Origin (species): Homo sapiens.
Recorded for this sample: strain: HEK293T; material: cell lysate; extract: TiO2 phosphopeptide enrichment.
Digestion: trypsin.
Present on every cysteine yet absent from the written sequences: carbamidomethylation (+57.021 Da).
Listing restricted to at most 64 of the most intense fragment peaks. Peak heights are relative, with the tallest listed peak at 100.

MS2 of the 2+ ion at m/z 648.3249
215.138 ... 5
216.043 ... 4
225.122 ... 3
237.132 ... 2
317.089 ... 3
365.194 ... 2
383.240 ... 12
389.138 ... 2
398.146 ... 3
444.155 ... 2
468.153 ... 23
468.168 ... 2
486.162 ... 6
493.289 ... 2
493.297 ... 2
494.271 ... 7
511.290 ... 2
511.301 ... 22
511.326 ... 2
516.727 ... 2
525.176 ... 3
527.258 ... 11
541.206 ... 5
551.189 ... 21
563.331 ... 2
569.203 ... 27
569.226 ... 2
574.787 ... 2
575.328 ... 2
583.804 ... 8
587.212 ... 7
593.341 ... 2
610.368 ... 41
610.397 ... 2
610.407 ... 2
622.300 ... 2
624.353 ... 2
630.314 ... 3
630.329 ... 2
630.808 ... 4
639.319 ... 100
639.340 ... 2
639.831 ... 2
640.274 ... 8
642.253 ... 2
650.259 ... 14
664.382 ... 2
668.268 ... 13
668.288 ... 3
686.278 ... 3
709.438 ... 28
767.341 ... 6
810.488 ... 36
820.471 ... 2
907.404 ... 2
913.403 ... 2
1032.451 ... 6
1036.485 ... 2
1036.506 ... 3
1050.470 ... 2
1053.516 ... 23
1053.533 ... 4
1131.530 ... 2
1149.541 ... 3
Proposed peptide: ELY[+79.9663]TVVQHVK
Certainty: secure, 99%
PTMs: phosphorylation on Y3; Calculated mass: 1294.6323 Da; Mass error: +2.3 ppm; Matched intensity: 78%; Source protein: Wings apart-like protein homolog (WAPL, Q7Z5K2); Residues: 631-640; Taxon: Homo sapiens; Measured neutral mass: 1294.635 Da
Peaks accounted for: 383.240 (y3), 511.301 (y4), 610.368 (y5), 709.438 (y6), 810.488 (y7), 1053.516 (y8), 527.258 (y8²⁺), 583.804 (y9²⁺), 486.162 (b3), 587.212 (b4), 686.278 (b5), 913.403 (b7), 1050.470 (b8), 1149.541 (b9), 493.289 (y4-H2O), 494.271 (y4-NH3), 593.341 (y5-NH3), 1036.485 (y8-NH3), 225.122 (b2-H2O), 468.153 (b3-H2O), 569.203 (b4-H2O), 668.268 (b5-H2O), 767.341 (b6-H2O), 1032.451 (b8-H2O), 516.727 (b8-H2O²⁺), 1131.530 (b9-H2O), 215.138 (a2), 639.319 (prec-H2O²⁺), 365.194 (internal VQH), 444.155 (internal Y[+79.9663]TV), 216.043 (Imm-Y(ph))